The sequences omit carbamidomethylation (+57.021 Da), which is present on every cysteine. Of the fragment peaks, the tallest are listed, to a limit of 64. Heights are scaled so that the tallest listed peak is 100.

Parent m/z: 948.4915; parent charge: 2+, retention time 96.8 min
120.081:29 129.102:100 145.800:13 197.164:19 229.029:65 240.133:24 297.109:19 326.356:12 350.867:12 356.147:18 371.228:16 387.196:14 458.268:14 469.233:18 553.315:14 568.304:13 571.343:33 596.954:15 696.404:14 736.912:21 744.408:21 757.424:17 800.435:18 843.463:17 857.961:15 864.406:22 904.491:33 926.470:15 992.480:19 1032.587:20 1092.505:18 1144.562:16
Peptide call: KEISLWFKPEELVDY
Confidence: secure, 99%
Intensity explained: 42%; Protein match: Nucleoside diphosphate kinase B (NME2, P22392)
Interpreted peaks:
120.081 29 F immonium
129.102 100 ?
145.800 13 ?
197.164 19 ?
229.029 65 ?
240.133 24 b2-H2O
297.109 19 y2
326.356 12 ?
350.867 12 ?
356.147 18 int. PEE
371.228 16 b3
387.196 14 ?
458.268 14 b4
469.233 18 ?
553.315 14 ?
568.304 13 ?
571.343 33 b5
596.954 15 ?
696.404 14 ?
736.912 21 ?
744.408 21 ?
757.424 17 b6
800.435 18 b13^2
843.463 17 ?
857.961 15 b14^2
864.406 22 y7
904.491 33 b7
926.470 15 ?
992.480 19 y8
1032.587 20 b8
1092.505 18 ?
1144.562 16 ?

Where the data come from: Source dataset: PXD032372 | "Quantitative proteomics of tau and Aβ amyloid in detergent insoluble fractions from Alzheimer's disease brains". Organism: Homo sapiens. Recorded for this sample: material: frontal cortex; clinical group: Alzheimer's disease. The protease here was Lys-N. Precursors were fragmented using HCD; instrument: Orbitrap Eclipse.